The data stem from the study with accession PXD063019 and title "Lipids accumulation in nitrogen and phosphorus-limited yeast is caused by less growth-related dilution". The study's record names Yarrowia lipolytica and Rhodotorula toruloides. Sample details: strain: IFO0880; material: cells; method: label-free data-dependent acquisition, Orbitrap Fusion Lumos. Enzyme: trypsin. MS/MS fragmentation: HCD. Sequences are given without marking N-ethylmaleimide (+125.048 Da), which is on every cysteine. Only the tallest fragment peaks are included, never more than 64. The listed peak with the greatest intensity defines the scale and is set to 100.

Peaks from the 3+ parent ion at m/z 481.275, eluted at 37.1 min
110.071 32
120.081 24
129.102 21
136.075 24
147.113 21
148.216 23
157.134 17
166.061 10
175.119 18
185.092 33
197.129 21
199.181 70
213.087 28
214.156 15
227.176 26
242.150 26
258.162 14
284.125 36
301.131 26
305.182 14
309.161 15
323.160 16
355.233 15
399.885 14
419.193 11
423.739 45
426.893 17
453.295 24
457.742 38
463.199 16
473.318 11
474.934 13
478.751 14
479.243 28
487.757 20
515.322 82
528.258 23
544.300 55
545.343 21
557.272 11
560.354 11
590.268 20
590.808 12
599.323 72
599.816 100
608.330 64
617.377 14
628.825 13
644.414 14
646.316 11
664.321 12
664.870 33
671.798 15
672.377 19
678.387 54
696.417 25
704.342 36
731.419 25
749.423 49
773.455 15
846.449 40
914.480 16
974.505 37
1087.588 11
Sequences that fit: {"LLQIQDNGSGIRK": 0.99}
Calculated mass: 1440.8049 Da; Matched intensity: 40%; Bonds covered: 10 of 12; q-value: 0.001; Stretches of unproven order: G10-R12
Peak labels: 147.113 = y1 +K; 473.318 = y4 +GIR; 560.354 = y5 +S; 617.377 = y6 +G; 731.419 = y7 +N; 846.449 = y8 +D; 974.505 = y9 +Q; 487.757 = y9++; 1087.588 = y10 +I; 544.300 = y10++; 608.330 = y11++ +Q; 664.870 = y12++ +L; 227.176 = b2 +LL; 355.233 = b3 +Q; 129.102 = y1-H2O; 478.751 = y9-H2O++; 479.243 = y9-NH3++; 599.323 = y11-H2O++; 599.816 = y11-NH3++; 199.181 = a2
Probably co-isolated: DPAYPLSAK [z=2] - 213.087 = b2; 284.125 = b3; 305.182 = y3; 515.322 = y5; 678.387 = y6; 749.423 = y7